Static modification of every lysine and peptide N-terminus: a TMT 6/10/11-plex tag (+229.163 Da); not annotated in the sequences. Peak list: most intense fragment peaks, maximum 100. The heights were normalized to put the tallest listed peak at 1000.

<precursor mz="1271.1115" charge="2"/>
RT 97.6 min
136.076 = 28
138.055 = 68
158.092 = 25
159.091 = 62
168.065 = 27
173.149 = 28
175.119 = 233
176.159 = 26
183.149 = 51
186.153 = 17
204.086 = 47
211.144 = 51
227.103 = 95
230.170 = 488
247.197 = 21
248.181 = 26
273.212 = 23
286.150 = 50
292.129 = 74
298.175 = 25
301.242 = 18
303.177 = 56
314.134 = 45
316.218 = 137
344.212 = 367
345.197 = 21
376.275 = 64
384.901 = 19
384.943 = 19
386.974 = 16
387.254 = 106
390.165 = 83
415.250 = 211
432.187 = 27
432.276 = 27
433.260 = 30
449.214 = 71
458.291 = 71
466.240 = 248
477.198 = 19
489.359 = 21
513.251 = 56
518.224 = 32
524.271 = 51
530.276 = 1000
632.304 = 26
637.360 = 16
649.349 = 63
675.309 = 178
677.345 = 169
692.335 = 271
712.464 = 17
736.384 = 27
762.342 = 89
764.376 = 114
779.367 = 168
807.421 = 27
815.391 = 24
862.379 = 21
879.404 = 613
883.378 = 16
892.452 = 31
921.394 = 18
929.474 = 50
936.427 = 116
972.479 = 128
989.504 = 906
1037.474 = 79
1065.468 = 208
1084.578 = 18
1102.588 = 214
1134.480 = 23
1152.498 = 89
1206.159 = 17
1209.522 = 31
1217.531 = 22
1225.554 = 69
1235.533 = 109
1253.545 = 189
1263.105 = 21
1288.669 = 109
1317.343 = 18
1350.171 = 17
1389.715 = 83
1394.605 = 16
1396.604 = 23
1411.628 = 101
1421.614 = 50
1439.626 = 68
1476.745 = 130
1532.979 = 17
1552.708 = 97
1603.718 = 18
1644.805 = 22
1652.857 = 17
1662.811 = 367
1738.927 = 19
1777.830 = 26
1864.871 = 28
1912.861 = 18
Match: NADFSDGESTWLPLSPEYQR
Match confidence: firm, 99%
Mods: only the fixed ones; Formula: C110[13C]4H166N27[15N]O38; Mass error: +2.4 ppm; Explained intensity: 89%; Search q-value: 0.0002; Protein: Maltase A2 (Mal-A2, P07191); Location: 430-449; Observed mass: 2540.208 Da
Peak assignments: y1 at 175.12, y2 at 303.18, y3 at 466.24, y5 at 692.34, y6 at 779.37, y7 at 892.45, y8 at 989.50, y9 at 1102.59, y10 at 1288.67, y11 at 1389.72, y12 at 1476.75, y14 at 1662.81, y15 at 1777.83, y16 at 1864.87, b1 at 344.21, b2 at 415.25, b3 at 530.28, b4 at 677.35, b5 at 764.38, b6 at 879.40, b7 at 936.43, b8 at 1065.47, b9 at 1152.50, b10 at 1253.55, b11 at 1439.63, b12 at 1552.71, y1-17 at 158.09, y2-17 at 286.15, y3-17 at 449.21, y5-17 at 675.31, y6-17 at 762.34, y8-17 at 972.48, y9-18 at 1084.58, y14-18 at 1644.81, b3-17 at 513.25, b6-17 at 862.38, b9-18 at 1134.48, b10-18 at 1235.53, b11-18 at 1421.61, a1 at 316.22, a2 at 387.25, a4 at 649.35, a5 at 736.38, a8 at 1037.47, a10 at 1225.55, a11 at 1411.63, internal-LP-28 at 183.15, internal-LP at 211.14, internal-PE at 227.10, internal-YQ at 292.13, internal-PLS at 298.18, internal-SPE at 314.13, internal-PEY at 390.17, internal-SPEY at 477.20, internal-PEYQ at 518.22, internal-PLSPE at 524.27, Y immonium at 136.08, W immonium at 159.09, tag ion at 230.17

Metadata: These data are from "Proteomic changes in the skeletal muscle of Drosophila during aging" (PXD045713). The material is from Drosophila melanogaster. Recorded for this sample: run type: fraction series; strain: w1118; material: thorax (skeletal muscle), male; mixed conditions: age 1 week and 8 weeks; fraction: 12. Protein digestion was performed with trypsin. Note that the data were acquired on Orbitrap Fusion with HCD fragmentation.